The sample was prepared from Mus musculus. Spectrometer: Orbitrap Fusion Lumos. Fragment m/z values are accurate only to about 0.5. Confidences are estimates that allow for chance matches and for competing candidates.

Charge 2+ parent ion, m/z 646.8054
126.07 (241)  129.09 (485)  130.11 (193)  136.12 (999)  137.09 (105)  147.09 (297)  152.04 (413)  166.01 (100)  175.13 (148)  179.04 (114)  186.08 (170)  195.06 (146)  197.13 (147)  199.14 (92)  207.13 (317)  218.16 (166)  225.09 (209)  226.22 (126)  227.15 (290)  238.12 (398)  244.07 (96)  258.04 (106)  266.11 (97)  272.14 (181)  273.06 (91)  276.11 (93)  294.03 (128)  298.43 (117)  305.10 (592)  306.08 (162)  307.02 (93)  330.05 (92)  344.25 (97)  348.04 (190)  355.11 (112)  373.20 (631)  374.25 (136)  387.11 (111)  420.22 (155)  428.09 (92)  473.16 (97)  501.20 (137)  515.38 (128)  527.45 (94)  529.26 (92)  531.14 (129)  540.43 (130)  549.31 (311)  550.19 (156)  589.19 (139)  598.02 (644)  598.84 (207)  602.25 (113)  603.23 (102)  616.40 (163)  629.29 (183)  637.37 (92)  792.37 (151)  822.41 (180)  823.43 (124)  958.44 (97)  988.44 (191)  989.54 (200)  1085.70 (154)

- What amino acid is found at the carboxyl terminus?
  That is lysine (K).

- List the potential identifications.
  HS[Phospho]PVFSGKPEK, high

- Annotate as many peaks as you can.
  147.09: y1
276.11: y2
373.20: y3
988.44: y9
305.10: b2
129.09: y1-H2O
258.04: y2-H2O
355.11: y3-H2O
207.13: b2-H3PO4
637.37: b6-H3PO4
822.41: b8-H3PO4
473.16: a4
501.20: b4 or y4
792.37: y7 or b7
598.02: parent-H3PO4++
823.43: b8-H3PO4 iso1

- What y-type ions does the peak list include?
  y1, y2, y3 and y9.